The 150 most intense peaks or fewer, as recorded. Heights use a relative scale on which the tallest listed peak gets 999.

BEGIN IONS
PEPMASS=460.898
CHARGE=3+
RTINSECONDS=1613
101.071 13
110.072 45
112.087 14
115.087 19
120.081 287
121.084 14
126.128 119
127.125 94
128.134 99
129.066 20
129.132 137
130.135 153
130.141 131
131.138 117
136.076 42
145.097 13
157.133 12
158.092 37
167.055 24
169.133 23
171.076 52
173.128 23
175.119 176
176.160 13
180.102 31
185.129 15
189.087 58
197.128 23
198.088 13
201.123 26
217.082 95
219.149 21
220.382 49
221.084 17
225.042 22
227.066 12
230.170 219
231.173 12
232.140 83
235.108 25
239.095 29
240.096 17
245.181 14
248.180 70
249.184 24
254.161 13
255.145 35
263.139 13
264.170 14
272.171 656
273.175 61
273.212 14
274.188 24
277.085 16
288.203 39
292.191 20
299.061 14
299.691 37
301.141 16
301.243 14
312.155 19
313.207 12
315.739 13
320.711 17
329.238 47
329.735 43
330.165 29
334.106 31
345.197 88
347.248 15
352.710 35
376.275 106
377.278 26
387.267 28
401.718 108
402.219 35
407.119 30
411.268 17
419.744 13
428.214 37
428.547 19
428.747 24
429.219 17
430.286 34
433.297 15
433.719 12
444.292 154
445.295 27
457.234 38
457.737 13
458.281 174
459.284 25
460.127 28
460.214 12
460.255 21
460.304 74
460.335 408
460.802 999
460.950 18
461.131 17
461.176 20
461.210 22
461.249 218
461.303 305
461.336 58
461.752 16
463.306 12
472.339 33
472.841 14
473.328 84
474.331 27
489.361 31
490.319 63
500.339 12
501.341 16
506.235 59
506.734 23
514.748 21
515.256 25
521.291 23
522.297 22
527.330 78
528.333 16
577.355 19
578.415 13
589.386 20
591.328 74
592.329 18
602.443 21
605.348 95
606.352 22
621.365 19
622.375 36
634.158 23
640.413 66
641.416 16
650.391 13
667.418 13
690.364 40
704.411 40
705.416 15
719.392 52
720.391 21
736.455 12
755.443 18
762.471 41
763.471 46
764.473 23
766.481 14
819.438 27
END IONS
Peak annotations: 175.119 = y1+ +R, 272.171 = y2+ +P, 515.256 = y4+ +QD, 345.197 = b1+ +(tmt)-D, 458.281 = b2+ +L, 605.348 = b3+ +F, 719.392 = b4+ +N, 158.092 = y1-NH3+, 254.161 = y2-H2O+, 255.145 = y2-NH3+, 430.286 = a2+, 577.355 = a3+, 101.071 = imm Q, 112.087 = imm R-NH3, 120.081 = imm F, 230.170 = tag ion, 126.128 = reporter ion, 127.125 = reporter ion, 128.134 = reporter ion, 129.132 = reporter ion, 130.135 = reporter ion, 130.141 = reporter ion, 131.138 = reporter ion, 121.084 = imm F M+1, 231.173 = tag ion M+1, 273.175 = y2+ M+1, 459.284 = b2+ M+1, 606.352 = b3+ M+1, 720.391 = b4+ M+1
Peptide call: (tmt)-DLFNM(ox)QDPR
Est. probability: 0.99
Calculated mass: 1379.6706 Da | Measured neutral mass: 1379.672 Da | Residues the ladder does not order: Q6-D7

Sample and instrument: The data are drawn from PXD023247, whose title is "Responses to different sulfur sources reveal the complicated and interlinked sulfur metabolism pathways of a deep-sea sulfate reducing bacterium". The sample is from Oceanidesulfovibrio marinus. Sample conditions: run type: fraction series; strain: CS1; material: cells. Proteolysis: trypsin. Spectra were acquired by HCD fragmentation; the instrument was Q Exactive Plus.